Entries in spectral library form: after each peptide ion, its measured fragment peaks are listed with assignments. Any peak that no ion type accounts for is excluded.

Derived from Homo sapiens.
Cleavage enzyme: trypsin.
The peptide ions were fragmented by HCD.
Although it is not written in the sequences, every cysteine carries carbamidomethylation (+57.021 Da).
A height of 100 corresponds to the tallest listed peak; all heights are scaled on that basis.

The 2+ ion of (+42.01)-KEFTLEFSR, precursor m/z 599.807
120.08 7 F immonium
143.12 14 a1
171.11 26 b1
175.12 7 y1
245.12 5 y2-NH3
262.15 4 y2
272.16 5 a2
282.14 10 b2-H2O
283.13 7 b2-NH3
300.15 16 b2
409.22 11 y3
447.22 6 b3
538.26 12 y4
590.80 15 p-H2O^2
591.29 97 p-NH3^2
651.34 21 y5
752.39 40 y6
899.45 100 y7
1010.48 6 y8-H2O
1028.49 77 y8
Match confidence: 99%

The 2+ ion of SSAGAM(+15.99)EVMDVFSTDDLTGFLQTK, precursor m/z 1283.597
248.16 20 y2
277.09 13 int. M(+15.99)E
356.16 9 b5-H2O
358.21 9 y3-H2O
359.19 10 y3-NH3
376.16 17 int. M(+15.99)EV
376.22 19 y3
405.14 10 int. GAM(+15.99)E
489.31 33 y4
503.19 10 b6-H2O
521.21 11 b6
632.24 14 b7-H2O
636.38 11 y5
650.25 23 b7
685.32 12 b8-CH4SO
693.40 46 y6
721.32 13 a8
731.31 17 b8-H2O
749.32 33 b8
794.45 31 y7
880.36 9 b9
907.53 18 y8
995.39 19 b10
1022.56 18 y9
1076.44 9 b11-H2O
1094.46 21 b11
1137.59 15 y10
1238.63 24 y11
1325.67 69 y12
1472.73 100 y13
1571.80 31 y14
1686.83 39 y15
1817.87 59 y16
1916.96 18 y17
Match confidence: 99%